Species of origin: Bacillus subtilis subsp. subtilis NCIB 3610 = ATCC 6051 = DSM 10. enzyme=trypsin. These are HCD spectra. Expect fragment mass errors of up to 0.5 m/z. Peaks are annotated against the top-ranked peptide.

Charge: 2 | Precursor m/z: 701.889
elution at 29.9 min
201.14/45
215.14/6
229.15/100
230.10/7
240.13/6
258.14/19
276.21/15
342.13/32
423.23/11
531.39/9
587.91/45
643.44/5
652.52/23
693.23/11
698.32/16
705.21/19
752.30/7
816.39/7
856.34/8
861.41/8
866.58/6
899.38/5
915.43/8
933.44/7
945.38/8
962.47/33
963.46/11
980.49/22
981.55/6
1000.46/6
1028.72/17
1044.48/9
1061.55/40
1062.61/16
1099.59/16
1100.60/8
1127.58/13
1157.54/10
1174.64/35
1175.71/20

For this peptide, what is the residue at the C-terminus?
Lysine (K)

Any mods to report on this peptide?
No, there is none to report.

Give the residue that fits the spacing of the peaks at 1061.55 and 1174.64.
The match is leucine or isoleucine (L/I): gap 113.09, residue mass 113.08.

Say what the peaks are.
276.21 y2, 705.21 y6, 861.41 y7, 962.47 y8, 1061.55 y9, 531.39 y9 2+, 1174.64 y10, 587.91 y10 2+, 652.52 y11 2+, 229.15 b2, 342.13 b3, 698.32 b6, 866.58 b8, 980.49 b9, 1127.58 b10, 258.14 y2-H2O, 945.38 y8-NH3, 1044.48 y9-NH3, 1157.54 y10-NH3, 643.44 y11-H2O 2+, 201.14 a2, 1099.59 a10, 423.23 y3 or b4-H2O, 981.55 b9 iso1, 1062.61 y9 iso1, 1175.71 y10 iso1

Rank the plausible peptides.
VEIVTRPANFEK (0.99)

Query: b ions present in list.
b2, b3, b6, b8, b9 and b10.

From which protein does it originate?
Nitrogen regulatory PII-like protein (nrgB, Q07428), residues 8 to 19.